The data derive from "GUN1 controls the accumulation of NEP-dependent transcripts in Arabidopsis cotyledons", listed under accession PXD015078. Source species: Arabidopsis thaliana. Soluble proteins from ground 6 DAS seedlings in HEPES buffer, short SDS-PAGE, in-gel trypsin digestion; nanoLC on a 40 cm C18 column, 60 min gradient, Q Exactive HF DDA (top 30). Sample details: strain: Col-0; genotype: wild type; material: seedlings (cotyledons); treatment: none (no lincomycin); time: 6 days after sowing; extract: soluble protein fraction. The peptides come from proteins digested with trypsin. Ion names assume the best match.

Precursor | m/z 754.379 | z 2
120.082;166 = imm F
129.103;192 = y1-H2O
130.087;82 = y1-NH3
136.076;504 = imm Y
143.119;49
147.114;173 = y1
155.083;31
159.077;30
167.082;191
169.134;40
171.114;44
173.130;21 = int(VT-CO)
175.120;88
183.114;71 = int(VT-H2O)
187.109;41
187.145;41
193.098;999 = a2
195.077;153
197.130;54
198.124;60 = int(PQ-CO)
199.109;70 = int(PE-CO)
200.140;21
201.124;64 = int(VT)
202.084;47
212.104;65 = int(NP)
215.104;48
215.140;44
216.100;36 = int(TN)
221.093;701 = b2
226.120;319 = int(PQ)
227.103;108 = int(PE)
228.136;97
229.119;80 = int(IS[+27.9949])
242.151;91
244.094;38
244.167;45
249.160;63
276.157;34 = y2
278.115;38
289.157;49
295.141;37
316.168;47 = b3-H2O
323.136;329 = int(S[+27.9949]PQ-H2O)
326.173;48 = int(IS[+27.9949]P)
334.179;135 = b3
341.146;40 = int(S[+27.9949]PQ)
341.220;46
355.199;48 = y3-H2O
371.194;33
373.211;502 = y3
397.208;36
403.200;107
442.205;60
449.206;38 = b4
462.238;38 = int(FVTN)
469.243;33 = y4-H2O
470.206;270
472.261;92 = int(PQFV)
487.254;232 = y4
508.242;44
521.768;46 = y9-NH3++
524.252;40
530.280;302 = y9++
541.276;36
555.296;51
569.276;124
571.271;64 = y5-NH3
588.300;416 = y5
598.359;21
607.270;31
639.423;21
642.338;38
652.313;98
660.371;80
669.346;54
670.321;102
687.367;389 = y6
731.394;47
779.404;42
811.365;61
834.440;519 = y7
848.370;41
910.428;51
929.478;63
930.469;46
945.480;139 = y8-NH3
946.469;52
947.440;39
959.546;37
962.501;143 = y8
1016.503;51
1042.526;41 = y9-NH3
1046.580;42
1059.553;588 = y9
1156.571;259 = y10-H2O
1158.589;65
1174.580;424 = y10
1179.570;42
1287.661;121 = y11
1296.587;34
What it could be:
* GYIS[+27.9949]PQFVTNPEK: 90%
PTMs: formylation on S4; Molecular formula: C69H102N16O22; Calculated monoisotopic mass: 1506.7355 Da; Measured neutral mass: 1506.743 Da